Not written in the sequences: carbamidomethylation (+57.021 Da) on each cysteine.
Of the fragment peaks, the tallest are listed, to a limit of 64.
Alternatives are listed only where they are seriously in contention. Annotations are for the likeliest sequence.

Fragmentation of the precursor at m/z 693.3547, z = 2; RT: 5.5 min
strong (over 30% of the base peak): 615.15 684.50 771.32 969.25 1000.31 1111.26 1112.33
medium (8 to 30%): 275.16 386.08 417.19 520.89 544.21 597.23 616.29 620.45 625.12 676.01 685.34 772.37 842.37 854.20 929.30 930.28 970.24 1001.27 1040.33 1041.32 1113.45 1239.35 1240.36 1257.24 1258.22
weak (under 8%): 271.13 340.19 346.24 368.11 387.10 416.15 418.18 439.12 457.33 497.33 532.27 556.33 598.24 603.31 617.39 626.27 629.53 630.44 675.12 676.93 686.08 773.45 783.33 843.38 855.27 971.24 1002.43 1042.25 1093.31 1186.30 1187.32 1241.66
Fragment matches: 275.16 is y(2); 346.24 is y(3); 417.19 is y(4); 532.27 is y(5); 603.31 is y(6); 771.32 is y(8); 842.37 is y(9); 929.30 is y(10); 1000.31 is y(11); 1186.30 is y(13); 1257.24 is y(14); 271.13 is b(3); 386.08 is b(4); 544.21 is b(6); 615.15 is b(7); 783.33 is b(9); 854.20 is b(10); 969.25 is b(11); 1040.33 is b(12); 520.89 is b(12)^2; 1111.26 is b(13); 368.11 is b(4)-H2O; 439.12 is b(5)-H2O; 597.23 is b(7)-H2O; 1093.31 is b(13)-H2O; 620.45 is b(14)^2 or y(14)-H2O^2; 1239.35 is b(14) or y(14)-H2O; 684.50 is p-H2O^2; 387.10 is b(4) iso1; 418.18 is y(4) iso1; 616.29 is b(7) iso1; 772.37 is y(8) iso1; 843.38 is y(9) iso1; 855.27 is b(10) iso1; 930.28 is y(10) iso1; 970.24 is b(11) iso1; 1001.27 is y(11) iso1; 1041.32 is b(12) iso1; 1112.33 is b(13) iso1; 1187.32 is y(13) iso1; 1258.22 is y(14) iso1
Likeliest peptide: KAADASAPAADAAKQ
Probability: 99%
Modified residues: none; Formula: C57H96N18O22; Protein: Uncharacterized protein (C0Q88_17660, A0A1C0XE28); Neutral mass: 1384.695 Da; Residues the ladder does not order: P8-A9, K14-Q15

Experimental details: Microbial isolates from water of two industrial radionuclide storage pools were cultured and identified by tandem mass spectrometry proteotyping (phylopeptidomics). Each isolate proteome was analysed to determine its taxonomy, with no experimental comparison between conditions. Digestion of the proteins employed trypsin. The experiment used LTQ Orbitrap as its mass spectrometer. The fragment scans are low resolution (about ±0.5 m/z).